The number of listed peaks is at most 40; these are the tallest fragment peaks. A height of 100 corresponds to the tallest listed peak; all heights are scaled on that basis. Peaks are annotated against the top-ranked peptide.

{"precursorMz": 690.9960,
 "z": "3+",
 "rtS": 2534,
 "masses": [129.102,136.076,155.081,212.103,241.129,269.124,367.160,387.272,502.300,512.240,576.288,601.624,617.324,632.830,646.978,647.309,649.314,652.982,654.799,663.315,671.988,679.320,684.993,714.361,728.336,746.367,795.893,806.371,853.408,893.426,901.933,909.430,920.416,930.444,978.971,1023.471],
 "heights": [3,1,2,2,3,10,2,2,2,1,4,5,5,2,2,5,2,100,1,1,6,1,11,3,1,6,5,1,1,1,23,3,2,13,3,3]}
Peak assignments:
387.27 y3
502.30 y4
617.32 y5
746.37 y6
909.43 y7
1023.47 y8
512.24 y8++
576.29 y9++
632.83 y10++
714.36 y11++
795.89 y12++
853.41 y13++
901.93 y14++
930.44 y15++
978.97 y16++
652.98 y16+++
671.99 y17+++
212.10 b3
269.12 b4
920.42 b9
663.32 b12++
893.43 y14-NH3++
654.80 b12-NH3++
241.13 a4
684.99 p-H2O+++
155.08 GP internal
367.16 PGPD internal
136.08 imm. Y
Best match: GGPGPDYYLKNYEDDIVR (secure)
PTMs: none
Chemical formula: C93H135N23O31
Monoisotopic mass: 2069.9694 Da
Share of listed intensity explained: 92%
Bonds covered: 15 of 17
Residues the ladder does not order: I16-R18

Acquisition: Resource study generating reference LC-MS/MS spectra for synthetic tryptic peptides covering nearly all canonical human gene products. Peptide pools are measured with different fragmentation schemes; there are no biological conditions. Sample details: run type: standard. Fragmented by HCD. Origin: chemical peptide synthesis.